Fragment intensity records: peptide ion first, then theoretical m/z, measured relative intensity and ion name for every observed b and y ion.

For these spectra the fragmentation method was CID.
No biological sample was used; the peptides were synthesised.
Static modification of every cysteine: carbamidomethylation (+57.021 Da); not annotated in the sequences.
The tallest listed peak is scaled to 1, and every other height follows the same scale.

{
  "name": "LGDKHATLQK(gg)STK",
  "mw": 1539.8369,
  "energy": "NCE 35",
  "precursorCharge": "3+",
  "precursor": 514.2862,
  "peak_list": [[171.113, 0.04, "b2"], [248.160, 0.05, "y2"], [276.150, 0.01, "b5 2+"], [286.140, 0.05, "b3"], [289.169, 0.01, "y4 2+"], [311.669, 0.10, "b6 2+"], [335.193, 0.27, "y3"], [353.198, 0.16, "y5 2+"], [362.193, 0.28, "b7 2+"], [409.740, 0.44, "y6 2+"], [414.235, 0.07, "b4"], [418.735, 0.38, "b8 2+"], [460.264, 0.11, "y7 2+"], [482.764, 0.41, "b9 2+"], [495.783, 0.81, "y8 2+"], [551.294, 0.04, "b5"], [564.312, 0.14, "y9 2+"], [577.330, 0.60, "y4"], [603.833, 0.28, "b10 2+"], [622.331, 0.19, "b6"], [628.359, 0.19, "y10 2+"], [647.349, 0.17, "b11 2+"], [685.873, 0.34, "y11 2+"], [697.873, 0.36, "b12 2+"], [705.389, 0.64, "y5"], [714.384, 1.00, "y12 2+"], [723.378, 0.14, "b7"], [818.473, 0.21, "y6"], [836.462, 0.09, "b8"], [919.521, 0.09, "y7"], [990.558, 0.02, "y8"]]
}

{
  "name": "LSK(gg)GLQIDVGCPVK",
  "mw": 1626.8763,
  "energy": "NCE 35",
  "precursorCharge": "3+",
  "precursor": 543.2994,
  "peak_list": [[201.123, 0.11, "b2"], [246.181, 0.01, "y2"], [307.187, 0.04, "b5 2+"], [330.181, 0.09, "y6 2+"], [343.234, 0.15, "y3"], [371.216, 0.39, "b6 2+"], [387.694, 0.07, "y7 2+"], [427.758, 0.49, "b7 2+"], [443.261, 0.05, "b3"], [444.236, 0.41, "y8 2+"], [485.272, 1.00, "b8 2+"], [500.283, 0.22, "b4"], [503.265, 0.18, "y4"], [508.266, 0.18, "y9 2+"], [534.806, 0.50, "b9 2+"], [560.286, 0.95, "y5"], [563.317, 0.06, "b10 2+"], [564.808, 0.03, "y10 2+"], [593.318, 0.05, "y11 2+"], [613.367, 0.14, "b5"], [643.332, 0.34, "b11 2+"], [659.354, 0.61, "y6"], [691.858, 0.06, "b12 2+"], [714.387, 0.25, "y12 2+"], [741.425, 0.74, "b6"], [757.903, 0.26, "y13 2+"], [774.381, 0.70, "y7"], [854.509, 0.09, "b7"], [887.466, 0.26, "y8"], [969.536, 0.06, "b8"]]
}

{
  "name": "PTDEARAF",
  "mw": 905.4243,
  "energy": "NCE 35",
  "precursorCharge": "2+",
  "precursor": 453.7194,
  "peak_list": [[166.086, 0.07, "y1"], [199.108, 0.23, "b2"], [237.123, 0.03, "y2"], [314.135, 0.11, "b3"], [335.661, 0.08, "b6 2+"], [354.669, 0.02, "y6 2+"], [371.180, 0.20, "b7 2+"], [393.224, 0.06, "y3"], [405.193, 0.05, "y7 2+"], [443.177, 0.14, "b4"], [464.262, 0.28, "y4"], [514.214, 0.03, "b5"], [593.304, 0.21, "y5"], [670.315, 0.04, "b6"], [708.331, 1.00, "y6"], [741.353, 0.06, "b7"], [809.379, 0.41, "y7"]]
}

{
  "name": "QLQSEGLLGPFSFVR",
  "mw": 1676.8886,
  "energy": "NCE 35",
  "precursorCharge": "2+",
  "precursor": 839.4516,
  "peak_list": [[242.150, 0.01, "b2"], [274.187, 0.03, "y2"], [370.208, 0.04, "b3"], [421.256, 0.03, "y3"], [457.241, 0.01, "b4"], [461.761, 0.01, "y8 2+"], [508.288, 0.07, "y4"], [518.303, 0.02, "y9 2+"], [546.814, 0.01, "y10 2+"], [586.283, 0.03, "b5"], [611.335, 0.05, "y11 2+"], [643.305, 0.01, "b6"], [654.851, 0.02, "y12 2+"], [655.356, 0.04, "y5"], [718.880, 0.06, "y13 2+"], [752.409, 0.30, "y6"], [756.389, 0.11, "b7"], [775.422, 0.03, "y14 2+"], [809.430, 1.00, "y7"], [869.473, 0.16, "b8"], [922.515, 0.31, "y8"], [926.494, 0.08, "b9"], [1023.547, 0.02, "b10"], [1035.599, 0.06, "y9"], [1092.620, 0.20, "y10"], [1170.615, 0.03, "b11"], [1221.663, 0.03, "y11"], [1257.647, 0.02, "b12"], [1308.695, 0.08, "y12"], [1436.753, 0.04, "y13"], [1503.784, 0.03, "b14"]]
}

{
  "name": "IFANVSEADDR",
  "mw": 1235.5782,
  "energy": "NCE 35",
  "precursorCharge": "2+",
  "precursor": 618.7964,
  "peak_list": [[261.160, 0.15, "b2"], [290.146, 0.08, "y2"], [332.197, 0.06, "b3"], [405.173, 0.06, "y3"], [446.240, 0.06, "b4"], [476.210, 0.13, "y4"], [488.720, 0.04, "y9 2+"], [545.308, 0.27, "b5"], [562.254, 0.10, "y10 2+"], [605.253, 0.09, "y5"], [632.340, 0.02, "b6"], [692.285, 1.00, "y6"], [761.383, 0.04, "b7"], [791.353, 0.17, "y7"], [832.420, 0.02, "b8"], [905.396, 0.22, "y8"], [947.447, 0.06, "b9"], [976.433, 0.62, "y9"], [1062.474, 0.02, "b10"], [1123.501, 0.03, "y10"]]
}

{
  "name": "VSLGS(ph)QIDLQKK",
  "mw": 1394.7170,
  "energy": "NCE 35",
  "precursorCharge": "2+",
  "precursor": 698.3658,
  "peak_list": [[275.208, 0.16, "y2"], [300.192, 0.03, "b3"], [357.213, 0.06, "b4"], [372.734, 0.04, "y6 2+"], [403.266, 0.08, "y3"], [436.764, 0.02, "y7 2+"], [516.350, 0.66, "y4"], [520.263, 0.06, "y8 2+"], [524.212, 0.07, "b5"], [548.774, 0.01, "y9 2+"], [605.316, 0.45, "y10 2+"], [625.313, 0.05, "b11 2+"], [631.377, 1.00, "y5"], [652.270, 0.07, "b6"], [744.461, 0.18, "y6"], [765.354, 0.07, "b7"], [872.520, 0.18, "y7"], [880.381, 0.19, "b8"], [993.465, 0.02, "b9"], [1039.518, 0.03, "y8"], [1096.540, 0.13, "y9"], [1121.524, 0.13, "b10"], [1209.624, 0.01, "y10"], [1249.619, 0.11, "b11"]]
}

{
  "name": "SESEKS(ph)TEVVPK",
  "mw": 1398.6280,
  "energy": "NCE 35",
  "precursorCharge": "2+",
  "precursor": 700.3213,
  "peak_list": [[217.082, 0.04, "b2"], [244.166, 0.90, "y2"], [304.114, 0.04, "b3"], [343.234, 0.28, "y3"], [364.629, 0.02, "b6 2+"], [415.152, 0.07, "b7 2+"], [433.157, 0.08, "b4"], [442.302, 0.24, "y4"], [479.674, 0.03, "b8 2+"], [484.247, 0.06, "y8 2+"], [529.208, 0.05, "b9 2+"], [548.768, 0.03, "y9 2+"], [561.251, 0.15, "b5"], [571.345, 0.08, "y5"], [578.742, 0.09, "b10 2+"], [592.284, 0.44, "y10 2+"], [627.268, 0.14, "b11 2+"], [656.805, 0.21, "y11 2+"], [672.393, 0.44, "y6"], [728.250, 0.02, "b6"], [829.298, 0.01, "b7"], [839.391, 0.10, "y7"], [958.340, 0.12, "b8"], [967.486, 0.05, "y8"], [1057.409, 0.23, "b9"], [1156.477, 1.00, "b10"], [1183.561, 0.03, "y10"], [1253.530, 0.03, "b11"]]
}